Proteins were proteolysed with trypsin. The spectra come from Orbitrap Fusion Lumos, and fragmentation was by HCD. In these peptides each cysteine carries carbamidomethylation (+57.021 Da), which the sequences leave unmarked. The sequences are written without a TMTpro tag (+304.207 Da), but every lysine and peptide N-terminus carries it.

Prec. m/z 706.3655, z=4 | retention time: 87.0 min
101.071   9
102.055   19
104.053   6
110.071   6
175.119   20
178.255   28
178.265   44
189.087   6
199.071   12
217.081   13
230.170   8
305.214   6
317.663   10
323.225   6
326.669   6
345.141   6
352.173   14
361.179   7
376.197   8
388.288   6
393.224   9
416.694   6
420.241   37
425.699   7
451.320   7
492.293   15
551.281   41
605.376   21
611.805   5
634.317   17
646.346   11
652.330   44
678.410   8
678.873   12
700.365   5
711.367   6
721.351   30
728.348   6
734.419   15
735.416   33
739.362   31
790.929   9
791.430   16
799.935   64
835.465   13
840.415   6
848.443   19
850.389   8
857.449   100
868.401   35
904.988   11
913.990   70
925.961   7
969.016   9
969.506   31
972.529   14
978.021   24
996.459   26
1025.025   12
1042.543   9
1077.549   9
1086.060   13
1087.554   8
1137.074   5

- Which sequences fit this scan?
  DMTSEQLDEILRDHTEIVFAR
Estimated confidence: 0.99

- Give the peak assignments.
  immonium Q: 101.07
immonium E: 102.06
immonium M: 104.05
immonium H: 110.07
y1: 175.12
int. TS: 189.09
int. SE-H2O: 199.07
int. SE: 217.08
cleaved tag: 305.21
int. SEQ: 345.14
y3-NH3: 376.20
y3: 393.22
b1: 420.24
y4: 492.29
b2: 551.28
y5: 605.38
b3-H2O: 634.32
b3: 652.33
y11++: 678.87
a4: 711.37
b4-H2O: 721.35
y6: 734.42
y12++: 735.42
b4: 739.36
y13-H2O++: 790.93
y13-NH3++: 791.43
y13++: 799.94
y7: 835.47
a5: 840.42
y14-H2O++: 848.44
b5-H2O: 850.39
y14++: 857.45
b5: 868.40
y15-H2O++: 904.99
y15++: 913.99
b13++: 925.96
y16-H2O++: 969.02
y16-NH3++: 969.51
y8: 972.53
y16++: 978.02
b6: 996.46
y17++: 1042.54
y18-NH3++: 1077.55
y18++: 1086.06
y9: 1087.55

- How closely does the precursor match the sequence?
  The theoretical m/z is 706.3633, which gives an error of +3.1 ppm.

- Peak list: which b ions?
  b1, b2, b3, b4, b5, b6 and b13.